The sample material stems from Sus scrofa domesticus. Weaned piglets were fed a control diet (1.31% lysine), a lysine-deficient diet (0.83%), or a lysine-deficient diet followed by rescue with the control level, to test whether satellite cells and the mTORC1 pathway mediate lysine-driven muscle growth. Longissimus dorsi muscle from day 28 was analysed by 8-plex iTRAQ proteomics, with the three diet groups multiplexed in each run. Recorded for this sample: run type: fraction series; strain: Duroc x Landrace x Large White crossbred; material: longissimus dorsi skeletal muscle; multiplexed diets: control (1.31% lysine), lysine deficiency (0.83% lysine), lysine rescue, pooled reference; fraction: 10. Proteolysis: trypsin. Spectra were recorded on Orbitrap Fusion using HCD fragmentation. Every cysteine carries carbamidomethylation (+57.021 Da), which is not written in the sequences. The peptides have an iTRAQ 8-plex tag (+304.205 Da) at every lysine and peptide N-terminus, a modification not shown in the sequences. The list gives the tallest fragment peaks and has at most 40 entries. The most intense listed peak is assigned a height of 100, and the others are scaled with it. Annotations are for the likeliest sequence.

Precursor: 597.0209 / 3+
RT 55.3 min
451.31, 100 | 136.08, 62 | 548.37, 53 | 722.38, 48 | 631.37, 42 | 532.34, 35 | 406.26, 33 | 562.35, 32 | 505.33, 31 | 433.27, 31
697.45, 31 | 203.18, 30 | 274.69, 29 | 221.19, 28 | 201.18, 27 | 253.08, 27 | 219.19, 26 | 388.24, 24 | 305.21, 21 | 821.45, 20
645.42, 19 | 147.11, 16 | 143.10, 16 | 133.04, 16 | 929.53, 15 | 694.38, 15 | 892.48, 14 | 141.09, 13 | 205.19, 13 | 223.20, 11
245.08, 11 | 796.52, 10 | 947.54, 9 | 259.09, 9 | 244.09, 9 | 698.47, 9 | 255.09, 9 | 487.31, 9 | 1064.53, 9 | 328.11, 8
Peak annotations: 451.31 -> y1, 548.37 -> y2, 532.34 -> b2, 433.27 -> b1, 274.69 -> y2++, 305.21 -> intact tag, 645.42 -> b3, 929.53 -> y5, 947.54 -> b7
Possible identities:
  QVIGTGSFFPK	almost certain
Molecular formula: C70[13C]14H133N19[15N]2O21
Precursor mass error: +0.7 ppm
Bonds covered: 7 of 10
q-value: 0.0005
Measured neutral mass: 1788.041 Da
Stretches of unproven order: G4-G6